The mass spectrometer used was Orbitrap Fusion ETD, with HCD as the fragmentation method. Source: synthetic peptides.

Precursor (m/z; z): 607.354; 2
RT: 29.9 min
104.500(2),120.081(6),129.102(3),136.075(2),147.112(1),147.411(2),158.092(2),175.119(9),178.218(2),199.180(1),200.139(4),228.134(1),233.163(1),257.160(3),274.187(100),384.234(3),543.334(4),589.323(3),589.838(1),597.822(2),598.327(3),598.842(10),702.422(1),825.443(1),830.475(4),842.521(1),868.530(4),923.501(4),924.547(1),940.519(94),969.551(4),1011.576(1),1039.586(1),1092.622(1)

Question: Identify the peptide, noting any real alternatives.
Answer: NIRQLSLDVR, confident, 99%

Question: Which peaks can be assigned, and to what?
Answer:
158.092,y1-NH3
175.119,y1
200.139,a2
228.134,b2
257.160,y2-NH3
274.187,y2
384.234,b3
598.842,parent-NH3 2+
830.475,y7
923.501,b8-NH3
940.519,b8
969.551,y8-NH3
1039.586,b9

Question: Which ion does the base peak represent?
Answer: You are looking at y2 at m/z 274.187, which corresponds to the last 2 residues (VR), charge 1+.

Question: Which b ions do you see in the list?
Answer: b2, b3, b8 and b9.

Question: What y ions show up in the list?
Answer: y1, y2 and y7.

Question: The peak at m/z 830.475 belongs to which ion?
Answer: The signal at m/z 830.475 corresponds to y7, namely the last 7 residues (QLSLDVR), charge 1+.